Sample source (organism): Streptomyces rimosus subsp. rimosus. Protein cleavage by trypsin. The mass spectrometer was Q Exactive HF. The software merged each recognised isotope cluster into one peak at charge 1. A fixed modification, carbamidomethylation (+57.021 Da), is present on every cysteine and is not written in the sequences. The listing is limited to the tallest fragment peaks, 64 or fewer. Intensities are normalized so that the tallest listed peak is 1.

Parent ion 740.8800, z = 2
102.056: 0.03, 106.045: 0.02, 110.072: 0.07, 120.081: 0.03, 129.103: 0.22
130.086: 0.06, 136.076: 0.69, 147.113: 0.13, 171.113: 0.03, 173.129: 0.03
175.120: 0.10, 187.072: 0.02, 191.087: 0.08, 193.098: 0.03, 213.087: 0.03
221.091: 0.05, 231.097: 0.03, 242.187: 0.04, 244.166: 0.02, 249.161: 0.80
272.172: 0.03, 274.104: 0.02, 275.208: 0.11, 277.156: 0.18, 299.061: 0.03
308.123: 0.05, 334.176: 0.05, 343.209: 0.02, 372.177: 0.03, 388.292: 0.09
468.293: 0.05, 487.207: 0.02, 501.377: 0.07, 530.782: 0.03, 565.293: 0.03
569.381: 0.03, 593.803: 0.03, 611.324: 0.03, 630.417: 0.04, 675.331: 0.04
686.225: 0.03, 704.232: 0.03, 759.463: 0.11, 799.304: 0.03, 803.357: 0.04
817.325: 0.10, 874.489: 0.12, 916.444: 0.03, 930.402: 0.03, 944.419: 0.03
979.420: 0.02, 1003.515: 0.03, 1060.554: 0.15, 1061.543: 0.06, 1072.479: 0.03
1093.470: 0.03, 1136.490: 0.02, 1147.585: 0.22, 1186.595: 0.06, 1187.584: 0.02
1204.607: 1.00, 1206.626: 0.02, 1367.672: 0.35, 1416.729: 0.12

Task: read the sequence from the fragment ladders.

The precursor, m/z 740.8800 with charge state 2+, has neutral mass 1479.745 Da.

y series read C-terminus first; origin at water plus a proton (19.018):
y1 147.113: +128.095 = K
y2 275.208: +128.095 = K
y3 388.292: +113.084 = L/I
y4 501.377: +113.085 = L/I
y5 630.417: +129.040 = E
y6 759.463: +129.046 = E
y7 874.489: +115.026 = D
y(n) 1060.554: +186.065 = tentatively W, or A + D, or E + G, order unknown
y(n) 1147.585: +87.031 = S
y(n) 1204.607: +57.022 = G
y(n) 1367.672: +163.065 = Y
From the final y ion to the whole peptide (MH+): 113.08 = L/I

b series read N-terminus first; origin at a proton (1.007):
b2 277.156: +276.149 = tentatively L/I + Y, order unknown
b3 334.176: +57.020 = G
b(n) 1093.470: +759.294 = residues not identified by this step
From the final b ion to the full peptide (MH+, water subtracted): 369.27 = residues not identified by this step

Putting the steps together: LYGS[186.065 Da]DEELLKK. This is not a full sequence. L stands for leucine or isoleucine, which have the same mass.

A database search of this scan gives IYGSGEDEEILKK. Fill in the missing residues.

The gap of 186.065 is GE, calculated 186.064.
Peptide mass: 1479.746 Da (calculated).

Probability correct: 99%
Peak labels: 102.06 imm(E) | 129.10 y1-18 | 130.09 y1-17 | 136.08 imm(Y) | 147.11 y1 | 187.07 internal-GE | 193.10 internal-YG-28 | 221.09 internal-YG | 242.19 internal-LK | 249.16 a2 | 274.10 internal-SGE | 275.21 y2 | 277.16 b2 | 308.12 internal-YGS | 334.18 b3 | 372.18 internal-EEI | 388.29 y3 | 487.21 internal-DEEI | 501.38 y4 | 530.78 y9(2+) | 565.29 y10-18(2+) | 593.80 y11-18(2+) | 630.42 y5 | 675.33 y12-18(2+) | 759.46 y6 | 874.49 y7 | 1060.55 y9 | 1093.47 b10 | 1147.59 y10 | 1186.60 y11-18 | 1187.58 y11-17 | 1204.61 y11 | 1367.67 y12